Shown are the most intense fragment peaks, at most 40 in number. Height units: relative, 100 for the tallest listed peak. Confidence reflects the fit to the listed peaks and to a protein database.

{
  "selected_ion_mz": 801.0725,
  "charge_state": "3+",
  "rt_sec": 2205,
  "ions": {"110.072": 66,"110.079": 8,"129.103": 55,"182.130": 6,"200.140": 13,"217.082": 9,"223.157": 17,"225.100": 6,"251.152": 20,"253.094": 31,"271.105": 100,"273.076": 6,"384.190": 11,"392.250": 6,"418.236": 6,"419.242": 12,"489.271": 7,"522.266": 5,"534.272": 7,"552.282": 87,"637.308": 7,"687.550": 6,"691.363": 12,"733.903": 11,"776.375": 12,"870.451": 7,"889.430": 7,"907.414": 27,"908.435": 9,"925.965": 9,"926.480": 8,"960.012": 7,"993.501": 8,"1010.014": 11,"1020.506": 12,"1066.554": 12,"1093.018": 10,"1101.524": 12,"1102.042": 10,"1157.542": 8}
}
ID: KASEGLNSTLKDHIMSHPALHD
Match confidence: 0.90
Next best: none close
PTMs: none | Molecular formula: C102H165N31O34S | Calculated monoisotopic mass: 2400.1856 Da | Explained intensity: 72% | Bond coverage: 10 of 21 | From protein: tRNA:m(4)X modification enzyme TRM13 homolog (TRMT13, Q9NUP7) | Protein positions: 128-149 | Observed mass: 2400.196 Da | Order not shown by the fragments: K1-A2, S3-E4, G5-L6, N7-D12, S16-H17, P18-A19, H21-D22
Peaks accounted for: imm. H (110.072), b2-H2O (182.130), b2 (200.140), internal SE (217.082), internal HI-CO (223.157), internal SH (225.100), internal HI (251.152), y2-H2O (253.094), y2 (271.105), y3 (384.190), internal HPAL (419.242), y5-H2O (534.272), y5 (552.282), b13 2+ (691.363), y7 (776.375), y8 (907.414), y16 2+ (908.435), y18 2+ (993.501), y9 (1020.506), y20-NH3 2+ (1093.018), y20 2+ (1101.524), y10 (1157.542)

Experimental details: The sample is from Homo sapiens. Note that fragmentation was by HCD.